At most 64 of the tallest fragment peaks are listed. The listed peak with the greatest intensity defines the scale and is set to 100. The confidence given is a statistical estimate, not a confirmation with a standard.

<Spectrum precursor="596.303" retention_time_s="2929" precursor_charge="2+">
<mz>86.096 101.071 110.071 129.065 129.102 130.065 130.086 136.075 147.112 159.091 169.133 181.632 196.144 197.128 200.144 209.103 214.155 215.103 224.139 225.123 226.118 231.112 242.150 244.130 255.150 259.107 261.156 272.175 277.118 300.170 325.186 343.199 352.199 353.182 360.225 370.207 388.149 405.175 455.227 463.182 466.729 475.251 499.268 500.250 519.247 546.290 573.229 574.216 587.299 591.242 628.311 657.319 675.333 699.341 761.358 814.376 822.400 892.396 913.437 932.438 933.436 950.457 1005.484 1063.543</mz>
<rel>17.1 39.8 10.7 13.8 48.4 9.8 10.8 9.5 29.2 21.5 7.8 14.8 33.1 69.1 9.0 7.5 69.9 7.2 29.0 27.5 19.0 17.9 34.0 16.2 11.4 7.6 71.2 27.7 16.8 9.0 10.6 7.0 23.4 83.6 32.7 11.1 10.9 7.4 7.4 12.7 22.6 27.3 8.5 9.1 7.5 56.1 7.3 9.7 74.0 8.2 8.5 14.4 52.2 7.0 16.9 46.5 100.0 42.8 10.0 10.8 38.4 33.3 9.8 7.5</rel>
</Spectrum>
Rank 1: QLQFEADVNK
Certainty: 99%
Formula: C52H82N14O18; Calculated monoisotopic mass: 1190.5932 Da; Intensity explained: 73%; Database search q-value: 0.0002; Residues the ladder does not order: none
Marked peaks: 147.112: y1; 261.156: y2; 360.225: y3; 475.251: y4; 546.290: y5; 675.333: y6; 822.400: y7; 950.457: y8; 1063.543: y9; 242.150: b2; 370.207: b3; 129.102: y1-H2O; 130.086: y1-NH3; 244.130: y2-NH3; 343.199: y3-NH3; 657.319: y6-H2O; 932.438: y8-H2O; 933.436: y8-NH3; 466.729: y8-H2O++; 224.139: b2-H2O; 225.123: b2-NH3; 352.199: b3-H2O; 353.182: b3-NH3; 499.268: b4-H2O; 500.250: b4-NH3; 628.311: b5-H2O; 699.341: b6-H2O; 814.376: b7-H2O; 913.437: b8-H2O; 101.071: a1; 214.155: a2; 587.299: p-H2O++; 215.103: internal-DV; 259.107: internal-FE-H2O; 277.118: internal-FE; 405.175: internal-QFE; 463.182: internal-FEAD; 86.096: Imm-L/I

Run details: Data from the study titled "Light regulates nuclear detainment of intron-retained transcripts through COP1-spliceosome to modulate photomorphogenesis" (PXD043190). The sample was prepared from Arabidopsis thaliana. Conditions of this sample: genotype: DCS3 overexpression (HA tag); treatment: immunoprecipitation bait DCS3 (HA tag). The proteins underwent trypsin digestion. Setup: Orbitrap Fusion, HCD.